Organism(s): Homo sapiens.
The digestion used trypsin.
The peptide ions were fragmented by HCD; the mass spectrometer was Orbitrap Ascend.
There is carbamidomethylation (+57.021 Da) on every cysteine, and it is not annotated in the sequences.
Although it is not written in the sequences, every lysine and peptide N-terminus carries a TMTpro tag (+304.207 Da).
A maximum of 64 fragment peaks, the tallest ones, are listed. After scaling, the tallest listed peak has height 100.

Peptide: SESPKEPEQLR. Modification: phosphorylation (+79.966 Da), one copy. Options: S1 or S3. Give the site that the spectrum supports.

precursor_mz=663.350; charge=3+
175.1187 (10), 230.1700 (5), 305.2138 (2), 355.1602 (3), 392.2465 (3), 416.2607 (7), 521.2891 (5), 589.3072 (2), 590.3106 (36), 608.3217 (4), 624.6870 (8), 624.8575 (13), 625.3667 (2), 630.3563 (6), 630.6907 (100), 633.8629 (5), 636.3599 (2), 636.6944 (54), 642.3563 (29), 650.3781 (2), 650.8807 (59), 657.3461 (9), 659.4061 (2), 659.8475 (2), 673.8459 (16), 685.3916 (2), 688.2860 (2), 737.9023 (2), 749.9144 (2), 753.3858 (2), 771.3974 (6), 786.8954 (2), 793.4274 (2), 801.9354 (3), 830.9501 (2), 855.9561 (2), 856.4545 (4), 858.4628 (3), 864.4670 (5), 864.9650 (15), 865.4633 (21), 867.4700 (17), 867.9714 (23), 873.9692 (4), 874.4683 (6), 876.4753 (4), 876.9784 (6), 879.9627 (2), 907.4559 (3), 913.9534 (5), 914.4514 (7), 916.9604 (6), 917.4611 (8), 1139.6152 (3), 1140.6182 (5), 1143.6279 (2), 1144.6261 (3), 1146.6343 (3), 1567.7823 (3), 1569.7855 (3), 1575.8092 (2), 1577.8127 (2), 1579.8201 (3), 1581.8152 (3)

The site that agrees with b1 at 392.2465 and b2 at 521.2891 is S3 and not S1. The modification is assigned to S3: SES(ph)PKEPEQLR.

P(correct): 99%
What each peak is:
175.1187 → y1 +R
416.2607 → y3 +QL
642.3563 → y5 +PE
771.3974 → y6 +E
650.8807 → y8(2+) +PK
392.2465 → b1 +S
521.2891 → b2 +E
688.2860 → b3 +S(ph)
673.8459 → b6(2+) +PKE
786.8954 → b8(2+) +PE
907.4559 → b10(2+) +QL
753.3858 → y6-H2O
685.3916 → y9-H3PO4(2+)
749.9144 → y10-H3PO4(2+)
590.3106 → b3-H3PO4
624.8575 → b6-H3PO4(2+)
737.9023 → b8-H3PO4(2+)
801.9354 → b9-H3PO4(2+)
630.6907 → precursor-H3PO4(3+)
657.3461 → precursor-H2O(3+)
355.1602 → internal PEQ
659.4061 → internal PKE
305.2138 → cleaved tag